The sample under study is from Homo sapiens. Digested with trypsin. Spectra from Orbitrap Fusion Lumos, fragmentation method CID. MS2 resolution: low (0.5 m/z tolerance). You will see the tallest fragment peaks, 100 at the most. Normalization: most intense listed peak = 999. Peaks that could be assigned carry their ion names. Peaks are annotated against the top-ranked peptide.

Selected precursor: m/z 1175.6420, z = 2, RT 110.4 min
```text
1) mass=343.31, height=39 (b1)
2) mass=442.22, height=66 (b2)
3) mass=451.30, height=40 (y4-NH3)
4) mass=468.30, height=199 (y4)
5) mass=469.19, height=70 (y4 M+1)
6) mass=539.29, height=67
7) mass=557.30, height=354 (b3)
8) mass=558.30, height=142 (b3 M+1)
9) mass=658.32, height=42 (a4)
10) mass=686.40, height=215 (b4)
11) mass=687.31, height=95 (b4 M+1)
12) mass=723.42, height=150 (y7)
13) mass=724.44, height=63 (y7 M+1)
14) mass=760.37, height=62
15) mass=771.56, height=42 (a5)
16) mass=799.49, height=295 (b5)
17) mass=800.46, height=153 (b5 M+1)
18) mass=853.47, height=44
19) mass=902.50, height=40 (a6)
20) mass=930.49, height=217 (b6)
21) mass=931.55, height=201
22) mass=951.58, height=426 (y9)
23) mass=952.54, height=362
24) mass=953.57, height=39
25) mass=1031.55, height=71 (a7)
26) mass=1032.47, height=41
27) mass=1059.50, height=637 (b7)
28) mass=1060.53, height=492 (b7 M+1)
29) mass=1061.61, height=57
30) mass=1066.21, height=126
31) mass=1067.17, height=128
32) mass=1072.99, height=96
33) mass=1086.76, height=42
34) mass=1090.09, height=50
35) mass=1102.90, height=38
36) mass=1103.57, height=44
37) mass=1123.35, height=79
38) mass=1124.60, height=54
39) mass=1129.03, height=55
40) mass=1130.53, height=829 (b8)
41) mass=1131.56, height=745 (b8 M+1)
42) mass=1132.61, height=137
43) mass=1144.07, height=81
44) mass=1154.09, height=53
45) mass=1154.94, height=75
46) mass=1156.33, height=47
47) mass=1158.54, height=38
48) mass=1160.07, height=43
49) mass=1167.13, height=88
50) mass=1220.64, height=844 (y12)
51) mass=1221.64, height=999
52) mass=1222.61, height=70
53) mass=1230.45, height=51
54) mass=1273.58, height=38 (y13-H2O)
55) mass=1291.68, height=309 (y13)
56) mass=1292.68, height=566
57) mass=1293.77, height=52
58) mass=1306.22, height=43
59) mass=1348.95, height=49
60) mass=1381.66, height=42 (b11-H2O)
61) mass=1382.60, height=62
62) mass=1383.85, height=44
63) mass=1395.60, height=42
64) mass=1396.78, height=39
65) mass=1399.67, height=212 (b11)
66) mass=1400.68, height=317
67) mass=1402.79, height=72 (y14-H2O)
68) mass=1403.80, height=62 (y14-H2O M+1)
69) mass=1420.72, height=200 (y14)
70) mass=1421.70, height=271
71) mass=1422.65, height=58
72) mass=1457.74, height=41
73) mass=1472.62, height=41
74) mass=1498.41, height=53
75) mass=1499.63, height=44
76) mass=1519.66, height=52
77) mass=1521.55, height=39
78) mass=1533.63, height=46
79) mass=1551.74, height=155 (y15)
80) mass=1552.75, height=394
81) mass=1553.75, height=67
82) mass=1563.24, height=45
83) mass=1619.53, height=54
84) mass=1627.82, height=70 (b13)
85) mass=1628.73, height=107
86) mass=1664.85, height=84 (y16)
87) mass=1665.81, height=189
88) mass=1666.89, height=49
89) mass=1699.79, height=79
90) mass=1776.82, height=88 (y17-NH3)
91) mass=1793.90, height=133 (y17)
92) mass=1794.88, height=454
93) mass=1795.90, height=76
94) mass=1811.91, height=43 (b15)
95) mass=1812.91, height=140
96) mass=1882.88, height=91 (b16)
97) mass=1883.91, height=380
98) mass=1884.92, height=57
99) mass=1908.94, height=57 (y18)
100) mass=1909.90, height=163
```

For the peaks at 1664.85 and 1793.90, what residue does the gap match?
It works out to 129.05, which fits glutamate (E) (residue mass 129.04).

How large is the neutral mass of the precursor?
(m/z − 1.00728) × 2 = 2349.269 Da.

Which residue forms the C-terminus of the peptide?
The residue is arginine (R).

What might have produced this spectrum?
[TMT6plex]-LVDELMEAPGDVEALAPPVR
Match probability: 0.99
Alternatives: nothing close

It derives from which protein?
Adhesion G protein-coupled receptor E5 (ADGRE5, P48960), residues 304 to 323.

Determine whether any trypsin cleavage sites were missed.
No site was missed.

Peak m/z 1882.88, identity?
m/z 1882.88 = b16; the first 16 residues (LVDELMEAPGDVEALA), charge 1+.